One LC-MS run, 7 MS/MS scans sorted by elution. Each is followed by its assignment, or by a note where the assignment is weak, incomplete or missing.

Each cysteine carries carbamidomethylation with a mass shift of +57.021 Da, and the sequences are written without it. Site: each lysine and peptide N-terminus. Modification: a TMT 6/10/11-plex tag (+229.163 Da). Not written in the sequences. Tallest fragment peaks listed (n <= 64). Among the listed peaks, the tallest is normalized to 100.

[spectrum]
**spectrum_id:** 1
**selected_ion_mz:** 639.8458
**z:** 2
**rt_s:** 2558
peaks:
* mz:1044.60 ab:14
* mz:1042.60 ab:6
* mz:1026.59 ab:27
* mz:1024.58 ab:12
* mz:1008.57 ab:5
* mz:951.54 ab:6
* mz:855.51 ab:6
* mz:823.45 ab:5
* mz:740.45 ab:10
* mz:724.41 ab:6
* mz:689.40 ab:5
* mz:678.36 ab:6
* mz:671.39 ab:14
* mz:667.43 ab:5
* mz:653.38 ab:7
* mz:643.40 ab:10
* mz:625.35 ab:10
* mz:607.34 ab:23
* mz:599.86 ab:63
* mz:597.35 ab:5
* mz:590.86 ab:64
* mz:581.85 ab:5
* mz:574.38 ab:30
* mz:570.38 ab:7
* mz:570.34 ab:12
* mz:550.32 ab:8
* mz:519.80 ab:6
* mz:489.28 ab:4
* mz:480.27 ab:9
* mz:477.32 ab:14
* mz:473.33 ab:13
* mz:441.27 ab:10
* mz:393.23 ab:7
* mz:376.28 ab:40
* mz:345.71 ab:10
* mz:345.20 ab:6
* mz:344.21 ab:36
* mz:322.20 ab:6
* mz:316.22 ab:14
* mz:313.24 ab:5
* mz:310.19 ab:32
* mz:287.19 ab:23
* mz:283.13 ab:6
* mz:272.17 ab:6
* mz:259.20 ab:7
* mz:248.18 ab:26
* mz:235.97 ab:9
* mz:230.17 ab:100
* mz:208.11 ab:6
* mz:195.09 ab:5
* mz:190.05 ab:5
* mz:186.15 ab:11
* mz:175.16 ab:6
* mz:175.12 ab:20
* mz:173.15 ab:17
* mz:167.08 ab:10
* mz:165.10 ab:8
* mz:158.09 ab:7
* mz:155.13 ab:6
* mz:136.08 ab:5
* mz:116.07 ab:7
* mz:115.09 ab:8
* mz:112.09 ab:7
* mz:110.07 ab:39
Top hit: GGPPS[+79.9663]PTK - near certain
Peak assignments:
230.17 cleaved tag
259.20 a1
287.19 b1
316.22 a2
322.20 y4-H3PO4 2+
344.21 b2
376.28 y1
441.27 b3
477.32 y2
574.38 y3
590.86 precursor-H3PO4 2+
607.34 b5-H3PO4
643.40 y4-H3PO4
740.45 y5-H3PO4

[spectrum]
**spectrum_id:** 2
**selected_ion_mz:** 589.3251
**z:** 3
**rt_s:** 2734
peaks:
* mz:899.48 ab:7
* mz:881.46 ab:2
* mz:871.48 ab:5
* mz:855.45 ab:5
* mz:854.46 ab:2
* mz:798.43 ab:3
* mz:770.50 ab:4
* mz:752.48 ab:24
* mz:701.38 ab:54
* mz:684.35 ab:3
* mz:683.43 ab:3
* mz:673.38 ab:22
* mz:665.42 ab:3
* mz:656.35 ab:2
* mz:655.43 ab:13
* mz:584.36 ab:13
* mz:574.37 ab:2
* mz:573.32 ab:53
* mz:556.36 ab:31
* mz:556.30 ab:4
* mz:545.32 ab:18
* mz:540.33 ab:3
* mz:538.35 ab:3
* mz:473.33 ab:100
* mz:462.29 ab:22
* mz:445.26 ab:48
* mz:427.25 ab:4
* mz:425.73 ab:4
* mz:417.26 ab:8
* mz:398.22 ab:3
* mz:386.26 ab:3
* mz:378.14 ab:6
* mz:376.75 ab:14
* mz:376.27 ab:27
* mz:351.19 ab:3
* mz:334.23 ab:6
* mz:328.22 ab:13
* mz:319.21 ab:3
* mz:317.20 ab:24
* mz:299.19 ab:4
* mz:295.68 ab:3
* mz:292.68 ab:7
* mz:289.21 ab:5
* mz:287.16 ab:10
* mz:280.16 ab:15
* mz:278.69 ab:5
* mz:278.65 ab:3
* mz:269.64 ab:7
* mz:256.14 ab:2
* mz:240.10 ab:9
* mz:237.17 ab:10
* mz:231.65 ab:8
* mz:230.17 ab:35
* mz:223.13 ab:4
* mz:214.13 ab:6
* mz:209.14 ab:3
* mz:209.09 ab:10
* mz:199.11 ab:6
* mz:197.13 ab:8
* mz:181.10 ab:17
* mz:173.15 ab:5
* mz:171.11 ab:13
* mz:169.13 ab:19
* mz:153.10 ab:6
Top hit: GSAGAPGIAGAPGFPGPR - likely
Peak assignments:
230.17 cleaved tag
278.65 y5-NH3 2+
287.16 y5 2+
417.26 a3
427.25 b3-H2O
445.26 b3
545.32 a5
556.30 y5-NH3
573.32 b5
798.43 y8
855.45 y9

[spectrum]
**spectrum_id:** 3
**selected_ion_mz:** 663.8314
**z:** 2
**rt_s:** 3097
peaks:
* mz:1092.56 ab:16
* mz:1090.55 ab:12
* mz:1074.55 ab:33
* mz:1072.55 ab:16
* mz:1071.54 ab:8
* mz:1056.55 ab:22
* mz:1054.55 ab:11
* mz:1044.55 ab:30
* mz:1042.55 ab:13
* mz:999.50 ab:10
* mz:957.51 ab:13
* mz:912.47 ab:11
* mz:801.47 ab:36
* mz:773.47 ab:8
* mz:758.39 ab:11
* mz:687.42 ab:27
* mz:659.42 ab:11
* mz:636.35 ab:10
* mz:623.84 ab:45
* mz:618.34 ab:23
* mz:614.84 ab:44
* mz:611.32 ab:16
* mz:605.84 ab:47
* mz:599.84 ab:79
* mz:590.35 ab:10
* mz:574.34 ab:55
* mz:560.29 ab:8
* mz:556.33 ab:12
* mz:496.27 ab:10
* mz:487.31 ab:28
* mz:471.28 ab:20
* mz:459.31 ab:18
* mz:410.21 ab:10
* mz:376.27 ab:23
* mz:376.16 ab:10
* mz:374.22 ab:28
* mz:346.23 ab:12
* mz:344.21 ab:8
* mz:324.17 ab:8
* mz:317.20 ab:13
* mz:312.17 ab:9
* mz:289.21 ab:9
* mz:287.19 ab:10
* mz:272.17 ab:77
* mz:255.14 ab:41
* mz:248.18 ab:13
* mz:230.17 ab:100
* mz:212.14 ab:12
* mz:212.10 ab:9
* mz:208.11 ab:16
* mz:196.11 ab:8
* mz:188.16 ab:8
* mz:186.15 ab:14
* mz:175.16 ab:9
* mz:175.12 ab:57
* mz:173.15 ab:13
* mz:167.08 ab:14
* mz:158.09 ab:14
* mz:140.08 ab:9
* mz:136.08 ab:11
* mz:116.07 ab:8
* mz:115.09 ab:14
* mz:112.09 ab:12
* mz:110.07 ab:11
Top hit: GSISLNSS[+79.9663]PR - very likely
Peak assignments:
112.09 imm(R-NH3)
158.09 y1-NH3
175.12 y1
230.17 cleaved tag
255.14 y2-NH3
272.17 y2
287.19 b1
346.23 a2
374.22 b2
459.31 a3
487.31 b3
556.33 b4-H2O
574.34 b4
659.42 a5
687.42 b5
773.47 a6
801.47 b6
957.51 b8-H3PO4

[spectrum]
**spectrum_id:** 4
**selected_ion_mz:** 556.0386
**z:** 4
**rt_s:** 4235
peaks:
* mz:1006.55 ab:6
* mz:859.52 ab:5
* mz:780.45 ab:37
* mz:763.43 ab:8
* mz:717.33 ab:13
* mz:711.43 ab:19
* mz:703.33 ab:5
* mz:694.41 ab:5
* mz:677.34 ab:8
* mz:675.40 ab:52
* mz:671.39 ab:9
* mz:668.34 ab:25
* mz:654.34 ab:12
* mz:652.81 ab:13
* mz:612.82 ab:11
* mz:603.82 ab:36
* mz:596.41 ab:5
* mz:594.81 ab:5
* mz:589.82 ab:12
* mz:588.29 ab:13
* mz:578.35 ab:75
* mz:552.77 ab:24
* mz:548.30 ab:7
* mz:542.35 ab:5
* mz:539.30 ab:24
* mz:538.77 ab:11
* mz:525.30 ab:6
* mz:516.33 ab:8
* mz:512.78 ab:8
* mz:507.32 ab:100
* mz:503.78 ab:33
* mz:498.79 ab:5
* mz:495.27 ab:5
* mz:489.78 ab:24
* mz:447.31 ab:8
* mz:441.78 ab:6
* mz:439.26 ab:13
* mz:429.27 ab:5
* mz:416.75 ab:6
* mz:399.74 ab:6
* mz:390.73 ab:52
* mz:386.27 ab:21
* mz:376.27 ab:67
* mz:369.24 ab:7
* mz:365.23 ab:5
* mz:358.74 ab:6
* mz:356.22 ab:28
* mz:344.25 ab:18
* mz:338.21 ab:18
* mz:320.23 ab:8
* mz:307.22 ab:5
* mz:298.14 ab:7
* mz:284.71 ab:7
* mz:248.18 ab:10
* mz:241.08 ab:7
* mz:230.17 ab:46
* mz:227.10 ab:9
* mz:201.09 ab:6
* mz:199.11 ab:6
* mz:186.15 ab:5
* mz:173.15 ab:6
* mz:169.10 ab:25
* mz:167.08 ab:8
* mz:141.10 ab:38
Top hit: RPLDS[+79.9663]PEAEELPAMK - near certain
Peak assignments:
141.10 int. PA-CO
169.10 int. PA
199.11 int. PE-CO
201.09 int. EA
227.10 int. PE
230.17 cleaved tag
298.14 int. PEA
338.21 y4 2+
356.22 b4 2+
376.27 y1
386.27 b1
390.73 b5-H3PO4 2+
439.26 b6-H3PO4 2+
503.78 b7-H3PO4 2+
507.32 y2
539.30 b8-H3PO4 2+
552.77 b7 2+
578.35 y3
588.29 b8 2+
596.41 b3
603.82 b9-H3PO4 2+
652.81 b9 2+
668.34 b10-H3PO4 2+
675.40 y4
694.41 b4-NH3
711.43 b4
717.33 b10 2+
780.45 b5-H3PO4
1006.55 b7-H3PO4

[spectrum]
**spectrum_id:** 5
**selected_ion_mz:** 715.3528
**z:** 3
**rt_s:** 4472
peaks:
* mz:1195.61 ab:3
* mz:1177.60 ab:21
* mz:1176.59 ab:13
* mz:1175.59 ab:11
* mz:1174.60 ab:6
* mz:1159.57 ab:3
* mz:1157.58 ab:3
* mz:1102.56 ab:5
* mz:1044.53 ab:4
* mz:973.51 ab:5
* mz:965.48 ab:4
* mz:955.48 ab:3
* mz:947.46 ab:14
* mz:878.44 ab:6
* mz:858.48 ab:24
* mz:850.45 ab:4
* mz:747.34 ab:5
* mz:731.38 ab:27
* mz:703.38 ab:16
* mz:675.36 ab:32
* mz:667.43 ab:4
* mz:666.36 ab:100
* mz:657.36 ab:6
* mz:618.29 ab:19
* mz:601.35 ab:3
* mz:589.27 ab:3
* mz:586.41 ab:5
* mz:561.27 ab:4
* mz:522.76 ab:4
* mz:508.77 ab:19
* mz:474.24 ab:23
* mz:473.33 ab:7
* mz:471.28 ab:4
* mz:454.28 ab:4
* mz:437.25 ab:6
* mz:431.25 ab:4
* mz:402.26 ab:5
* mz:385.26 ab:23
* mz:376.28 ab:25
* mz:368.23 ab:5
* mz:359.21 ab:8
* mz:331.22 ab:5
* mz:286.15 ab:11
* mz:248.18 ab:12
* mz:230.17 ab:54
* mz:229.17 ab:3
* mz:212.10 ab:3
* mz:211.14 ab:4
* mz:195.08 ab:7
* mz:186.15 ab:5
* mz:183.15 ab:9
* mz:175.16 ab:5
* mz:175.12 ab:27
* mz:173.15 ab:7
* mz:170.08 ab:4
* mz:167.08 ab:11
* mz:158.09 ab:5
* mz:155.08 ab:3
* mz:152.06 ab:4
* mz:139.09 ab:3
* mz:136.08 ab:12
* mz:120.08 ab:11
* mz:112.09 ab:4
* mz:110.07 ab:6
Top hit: ADDTDSQSWRS[+79.9663]PLK - toss-up or ADDTDS[+79.9663]QSWRSPLK - long shot or ADDTDSQS[+79.9663]WRSPLK - long shot
Peak assignments for the leading candidate:
112.09 imm(R-NH3)
230.17 cleaved tag
376.28 y1
586.41 y3
747.34 b5

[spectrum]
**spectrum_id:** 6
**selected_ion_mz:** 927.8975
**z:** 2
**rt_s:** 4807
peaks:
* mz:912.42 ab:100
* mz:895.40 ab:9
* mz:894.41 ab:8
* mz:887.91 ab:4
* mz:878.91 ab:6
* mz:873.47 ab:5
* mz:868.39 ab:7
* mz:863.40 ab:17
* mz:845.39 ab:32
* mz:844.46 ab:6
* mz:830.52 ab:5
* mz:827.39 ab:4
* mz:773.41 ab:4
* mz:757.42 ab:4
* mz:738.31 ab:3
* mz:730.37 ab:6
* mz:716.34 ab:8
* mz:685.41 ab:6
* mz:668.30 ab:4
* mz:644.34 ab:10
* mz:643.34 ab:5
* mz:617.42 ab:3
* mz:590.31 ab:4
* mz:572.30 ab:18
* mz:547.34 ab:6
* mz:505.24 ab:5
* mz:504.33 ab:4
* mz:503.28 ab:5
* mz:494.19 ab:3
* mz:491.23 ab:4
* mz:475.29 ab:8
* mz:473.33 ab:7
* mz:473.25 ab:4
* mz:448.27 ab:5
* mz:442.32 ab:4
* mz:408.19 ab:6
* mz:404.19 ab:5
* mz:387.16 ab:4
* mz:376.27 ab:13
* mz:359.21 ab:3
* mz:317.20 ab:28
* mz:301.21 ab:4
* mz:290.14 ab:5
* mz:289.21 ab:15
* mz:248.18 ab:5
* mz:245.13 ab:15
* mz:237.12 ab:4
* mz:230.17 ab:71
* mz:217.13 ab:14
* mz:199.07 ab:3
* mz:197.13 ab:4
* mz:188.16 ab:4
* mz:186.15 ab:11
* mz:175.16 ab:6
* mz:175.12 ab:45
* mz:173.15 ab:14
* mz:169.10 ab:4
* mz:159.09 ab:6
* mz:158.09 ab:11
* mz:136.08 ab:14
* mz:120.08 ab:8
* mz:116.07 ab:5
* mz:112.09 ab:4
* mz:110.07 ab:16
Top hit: SWSAS[+79.9663]DPFYTNDR - very likely or SWS[+79.9663]ASDPFYTNDR - long shot
Peak assignments for the leading candidate:
112.09 imm(R-NH3)
120.08 imm(F)
136.08 imm(Y)
158.09 y1-NH3
159.09 imm(W)
175.12 y1
217.13 int. PF-CO
230.17 cleaved tag
245.13 int. PF
289.21 a1
290.14 y2
317.20 b1
387.16 y3-NH3
404.19 y3
408.19 int. PFY
475.29 a2
494.19 int. YTND
503.28 b2
505.24 y4
572.30 b3-H2O
590.31 b3
643.34 b4-H2O
668.30 y5
730.37 b5-H3PO4
738.31 int. PFYTND
845.39 b6-H3PO4
878.91 precursor-H3PO4 2+
894.41 y7-H2O
895.40 y7-NH3
912.42 y7

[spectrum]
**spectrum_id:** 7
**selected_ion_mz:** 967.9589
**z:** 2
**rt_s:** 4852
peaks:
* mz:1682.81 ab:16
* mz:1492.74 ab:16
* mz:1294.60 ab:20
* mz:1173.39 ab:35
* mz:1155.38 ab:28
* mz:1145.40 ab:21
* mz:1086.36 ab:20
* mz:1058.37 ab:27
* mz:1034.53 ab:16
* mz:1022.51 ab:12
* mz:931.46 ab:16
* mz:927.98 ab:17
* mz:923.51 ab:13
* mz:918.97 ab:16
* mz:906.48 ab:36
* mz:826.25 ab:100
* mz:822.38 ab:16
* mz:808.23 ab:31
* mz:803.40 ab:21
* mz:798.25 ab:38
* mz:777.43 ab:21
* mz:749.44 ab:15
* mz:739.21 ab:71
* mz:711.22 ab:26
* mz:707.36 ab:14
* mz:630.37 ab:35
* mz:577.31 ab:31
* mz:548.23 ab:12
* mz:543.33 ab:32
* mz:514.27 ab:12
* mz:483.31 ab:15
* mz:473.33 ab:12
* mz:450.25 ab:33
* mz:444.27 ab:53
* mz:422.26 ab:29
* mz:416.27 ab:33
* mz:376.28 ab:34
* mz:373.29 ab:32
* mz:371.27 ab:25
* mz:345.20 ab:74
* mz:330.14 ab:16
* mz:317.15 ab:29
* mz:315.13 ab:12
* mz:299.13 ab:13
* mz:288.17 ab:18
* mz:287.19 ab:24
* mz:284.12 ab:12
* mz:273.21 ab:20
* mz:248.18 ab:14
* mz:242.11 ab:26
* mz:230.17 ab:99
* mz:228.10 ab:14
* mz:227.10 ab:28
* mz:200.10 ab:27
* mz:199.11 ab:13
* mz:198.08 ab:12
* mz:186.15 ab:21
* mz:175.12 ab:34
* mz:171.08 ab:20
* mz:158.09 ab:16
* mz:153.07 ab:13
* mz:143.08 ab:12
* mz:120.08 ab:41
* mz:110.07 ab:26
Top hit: DVVSFEQPEFSVS[+79.9663]R - toss-up or DVVSFEQPEFS[+79.9663]VSR - long shot
Peak assignments for the leading candidate:
120.08 imm(F)
158.09 y1-NH3
175.12 y1
230.17 cleaved tag
345.20 b1
416.27 a2
444.27 b2
543.33 b3
577.31 y5-H3PO4
630.37 b4
749.44 a5
777.43 b5
803.40 y7-H3PO4
906.48 b6
918.97 precursor-H3PO4 2+
931.46 y8-H3PO4
1034.53 b7
1294.60 y11-H3PO4
1492.74 y13-H3PO4

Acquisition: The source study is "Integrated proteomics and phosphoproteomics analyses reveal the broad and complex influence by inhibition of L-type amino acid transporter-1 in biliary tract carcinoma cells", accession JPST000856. Organism: Homo sapiens. Experimental condition: strain: HuCCT1; material: biliary tract cancer cells; extract: IMAC phosphopeptide enrichment. Enzymatic digestion was performed using trypsin. Acquisition instrument: Q Exactive.